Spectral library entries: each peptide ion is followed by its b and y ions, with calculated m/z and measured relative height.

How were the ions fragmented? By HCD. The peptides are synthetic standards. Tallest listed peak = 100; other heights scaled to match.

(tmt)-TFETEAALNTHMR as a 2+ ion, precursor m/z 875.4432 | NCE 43
```
(175.119 85) (y1)
(306.159 31) (y2)
(331.218 100) (b1)
(443.218 30) (y3)
(478.286 41) (b2)
(544.266 17) (y4)
(607.329 70) (b3)
(658.309 14) (y5)
(708.377 37) (b4)
(771.393 7) (y6)
(837.419 78) (b5)
(842.430 12) (y7)
(908.456 89) (b6)
(913.467 37) (y8)
(979.493 81) (b7)
(1042.510 12) (y9)
(1092.578 15) (b8)
(1143.557 27) (y10)
(1206.620 14) (b9)
(1272.600 8) (y11)
(1419.669 10) (y12)
(1575.767 8) (b12)
```

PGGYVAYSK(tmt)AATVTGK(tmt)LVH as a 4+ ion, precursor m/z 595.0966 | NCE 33
```
(155.081 15) (b2)
(156.077 100) (y1)
(212.103 23) (b3)
(255.145 9) (y2)
(368.229 3) (y3)
(375.166 25) (b4)
(391.758 3) (y5^2)
(442.282 8) (y6^2)
(474.235 15) (b5)
(491.816 5) (y7^2)
(545.272 8) (b6)
(557.350 5) (y12^3)
(576.816 5) (b9^2)
(611.705 14) (y13^3)
(635.384 17) (y14^3)
(647.853 4) (b11^2)
(668.407 6) (y15^3)
(670.719 3) (b16^3)
(741.436 7) (b18^3)
(741.768 15) (y17^3)
(760.775 9) (y18^3)
(782.509 10) (y5)
(835.522 13) (y12^2)
(883.556 13) (y6)
(917.054 7) (y13^2)
(952.572 8) (y14^2)
(1083.672 8) (y8)
```

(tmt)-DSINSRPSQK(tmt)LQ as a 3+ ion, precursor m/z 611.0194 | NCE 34
```
(147.076 13) (y1)
(260.160 12) (y2)
(345.197 47) (b1)
(432.229 35) (b2)
(451.748 100) (b6^2)
(465.285 35) (y6^2)
(545.313 53) (b3)
(586.851 11) (y8^2)
(617.418 25) (y3)
(643.873 11) (y9^2)
(659.356 43) (b4)
(700.415 12) (y10^2)
(743.931 91) (y11^2)
(745.477 10) (y4)
(746.388 20) (b5)
(832.509 16) (y5)
(929.562 89) (y6)
```

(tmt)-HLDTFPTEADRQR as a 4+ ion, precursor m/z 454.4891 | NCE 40
```
(175.119 84) (y1)
(184.118 15) (b1^2)
(230.143 20) (y3^2)
(240.660 4) (b2^2)
(287.656 7) (y4^2)
(298.174 49) (b3^2)
(303.178 21) (y2)
(323.175 15) (y5^2)
(324.833 3) (y8^3)
(348.698 6) (b4^2)
(367.229 100) (b1)
(387.696 7) (y6^2)
(438.220 23) (y7^2)
(459.279 10) (y3)
(480.313 18) (b2)
(486.746 48) (y8^2)
(574.306 3) (y4)
(595.340 55) (b3)
(645.343 5) (y5)
(696.388 14) (b4)
```

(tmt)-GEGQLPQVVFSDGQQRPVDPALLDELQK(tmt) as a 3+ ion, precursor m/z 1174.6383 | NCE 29
```
(376.276 15) (y1)
(416.234 10) (b2)
(504.334 10) (y2)
(601.314 20) (b4)
(617.418 5) (y3)
(714.398 45) (b5)
(746.461 25) (y4)
(861.488 5) (y5)
(939.510 5) (b7)
(978.510 10) (b16^2)
(1018.570 40) (y16^2)
(1038.578 10) (b8)
(1134.084 100) (b19^2)
(1137.646 10) (b9)
(1255.746 100) (y9)
(1388.727 5) (b24^2)
(1404.758 10) (y23^2)
(1486.774 20) (b12)
(1566.894 5) (y12)
```

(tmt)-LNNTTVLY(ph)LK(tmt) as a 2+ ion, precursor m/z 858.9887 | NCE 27
```
(343.254 53) (b1)
(376.276 100) (y1)
(457.297 25) (b2)
(489.360 29) (y2)
(571.340 28) (b3)
(672.388 31) (b4)
(732.389 31) (y3)
(773.435 39) (b5)
(845.474 57) (y4)
(872.504 49) (b6)
(944.542 31) (y5)
(985.588 24) (b7)
(1045.590 23) (y6)
(1146.637 17) (y7)
(1228.618 16) (b8)
(1260.680 13) (y8)
(1341.702 26) (b9)
(1374.723 20) (y9)
```

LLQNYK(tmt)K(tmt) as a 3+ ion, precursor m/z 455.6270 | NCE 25
```
(227.175 12) (b2)
(355.234 3) (b3)
(367.270 20) (y2^2)
(376.276 16) (y1)
(448.802 18) (y3^2)
(505.824 63) (y4^2)
(569.853 100) (y5^2)
(626.395 12) (y6^2)
```

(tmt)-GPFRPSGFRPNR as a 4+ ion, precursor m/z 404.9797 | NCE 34
```
(175.119 29) (y1)
(193.611 9) (y3^2)
(287.192 54) (b1)
(289.162 9) (y2)
(310.835 9) (y8^3)
(344.211 26) (b4^2)
(373.706 9) (y6^2)
(384.244 6) (b2)
(386.215 60) (y3)
(411.235 14) (b9^3)
(411.892 3) (y10^3)
(417.222 23) (y7^2)
(436.253 6) (b6^2)
(444.242 9) (y11^3)
(464.764 29) (b7^2)
(465.749 100) (y8^2)
(481.600 14) (b11^3)
(531.313 23) (b3)
(538.298 11) (b8^2)
```

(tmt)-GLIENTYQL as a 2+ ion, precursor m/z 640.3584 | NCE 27
```
(132.102 4) (y1)
(260.160 48) (y2)
(400.276 5) (b2)
(423.224 7) (y3)
(513.360 21) (b3)
(642.402 28) (b4)
(756.445 33) (b5)
(857.493 100) (b6)
(1020.556 84) (b7)
(1148.615 4) (b8)
```

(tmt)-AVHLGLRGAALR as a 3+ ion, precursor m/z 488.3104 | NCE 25
```
(175.119 100) (y1)
(269.171 64) (b3^2)
(288.203 2) (y2)
(301.207 13) (b1)
(322.204 2) (y6^2)
(325.713 14) (b4^2)
(354.224 34) (b5^2)
(359.240 3) (y3)
(378.746 4) (y7^2)
(400.276 36) (b2)
(407.256 7) (y8^2)
(410.766 6) (b6^2)
(430.277 7) (y4)
(463.798 7) (y9^2)
(487.299 31) (y5)
```